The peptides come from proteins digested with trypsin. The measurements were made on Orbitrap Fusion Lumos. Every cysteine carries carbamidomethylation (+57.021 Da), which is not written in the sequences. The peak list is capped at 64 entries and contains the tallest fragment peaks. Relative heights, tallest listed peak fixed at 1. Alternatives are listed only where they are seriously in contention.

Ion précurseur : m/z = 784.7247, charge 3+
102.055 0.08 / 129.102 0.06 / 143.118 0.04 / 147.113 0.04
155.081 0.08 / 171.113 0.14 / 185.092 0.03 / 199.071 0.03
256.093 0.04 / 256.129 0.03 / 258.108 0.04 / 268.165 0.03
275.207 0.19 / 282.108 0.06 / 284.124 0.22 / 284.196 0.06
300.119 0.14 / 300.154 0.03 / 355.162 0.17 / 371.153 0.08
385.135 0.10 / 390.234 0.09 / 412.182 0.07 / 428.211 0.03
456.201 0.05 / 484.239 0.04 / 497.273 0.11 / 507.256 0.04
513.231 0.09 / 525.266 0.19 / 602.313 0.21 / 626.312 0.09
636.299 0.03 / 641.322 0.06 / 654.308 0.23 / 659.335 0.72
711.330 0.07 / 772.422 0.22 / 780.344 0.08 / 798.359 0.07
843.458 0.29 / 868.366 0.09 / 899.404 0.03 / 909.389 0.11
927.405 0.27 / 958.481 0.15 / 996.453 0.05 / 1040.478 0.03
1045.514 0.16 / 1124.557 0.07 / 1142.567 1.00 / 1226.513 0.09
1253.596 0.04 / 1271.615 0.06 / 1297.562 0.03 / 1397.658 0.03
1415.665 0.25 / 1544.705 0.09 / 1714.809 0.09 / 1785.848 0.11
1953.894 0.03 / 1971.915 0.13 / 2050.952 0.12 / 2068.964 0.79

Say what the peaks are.
imm E: 102.055
y1-H2O: 129.102
a2: 143.118
y1: 147.113
internal PG: 155.081
b2: 171.113
internal PS: 185.092
internal GEA: 258.108
internal GLP: 268.165
y2: 275.207
internal PSD-H2O: 282.108
internal PGE: 284.124
b3: 284.196
internal PSD: 300.119
internal GLE: 300.154
internal PGEA: 355.162
internal GSEP: 371.153
internal GPDD: 385.135
y3: 390.234
internal PGEAG: 412.182
internal PSDAL: 484.239
internal PGEAGL: 525.266
y5: 602.313
y6-H2O: 641.322
y6: 659.335
y7: 772.422
y8: 843.458
y9: 958.481
y10: 1045.514
y11-H2O: 1124.557
y11: 1142.567
y12-H2O: 1253.596
y12: 1271.615
y14-H2O: 1397.658
y14: 1415.665
y15: 1544.705
y17: 1714.809
y18: 1785.848
y20-H2O: 1953.894
y20: 1971.915
y21-H2O: 2050.952
y21: 2068.964

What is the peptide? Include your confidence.
LGLPGEAGLEGSEPSDALGPDDKK
Est. probability: 99%

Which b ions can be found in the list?
b2 and b3.